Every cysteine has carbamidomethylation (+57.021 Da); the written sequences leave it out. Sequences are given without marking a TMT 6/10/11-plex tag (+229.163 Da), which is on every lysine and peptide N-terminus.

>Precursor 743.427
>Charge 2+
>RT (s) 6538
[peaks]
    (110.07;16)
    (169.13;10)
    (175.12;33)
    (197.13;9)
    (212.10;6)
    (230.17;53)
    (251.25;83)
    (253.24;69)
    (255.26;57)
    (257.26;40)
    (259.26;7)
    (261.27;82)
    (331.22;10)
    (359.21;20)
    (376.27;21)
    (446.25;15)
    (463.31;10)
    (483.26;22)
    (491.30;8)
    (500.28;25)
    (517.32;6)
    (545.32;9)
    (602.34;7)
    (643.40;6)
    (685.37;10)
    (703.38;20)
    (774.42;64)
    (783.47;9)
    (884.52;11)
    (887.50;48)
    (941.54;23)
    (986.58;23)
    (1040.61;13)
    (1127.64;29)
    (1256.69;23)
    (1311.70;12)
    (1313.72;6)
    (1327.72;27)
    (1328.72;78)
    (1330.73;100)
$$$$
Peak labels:
- 175.12: y1
- 230.17: cleaved tag
- 331.22: a1
- 359.21: b1
- 446.25: b2
- 483.26: y4-NH3
- 500.28: y4
- 517.32: a3
- 545.32: b3
- 602.34: b4
- 685.37: b5-H2O
- 703.38: b5
- 774.42: b6
- 783.47: y7
- 884.52: y8
- 887.50: b7
- 941.54: y9
- 986.58: b8
- 1040.61: y10
- 1127.64: y11
ID: ESVGTALVPVER (very high, 99%)
Mods: only the fixed ones | Molecular formula: C62[13C]4H113N16[15N]O21 | Explained intensity: 40% | Cleavages seen: 9 of 11 | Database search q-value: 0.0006 | Observed mass: 1484.839 Da | Order taken from the database: P9-E11

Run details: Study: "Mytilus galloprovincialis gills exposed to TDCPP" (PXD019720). The biological source of the sample is Mytilus galloprovincialis. Sample conditions: run type: fraction series; material: gills; mixed conditions: control, solvent control (acetone) and TDCPP 10 µg/L at 7 and 28 days; extract: high pH reversed-phase peptide fraction; fraction: fraction 3. Peptides were generated by digestion with trypsin. Run on LTQ Orbitrap Elite.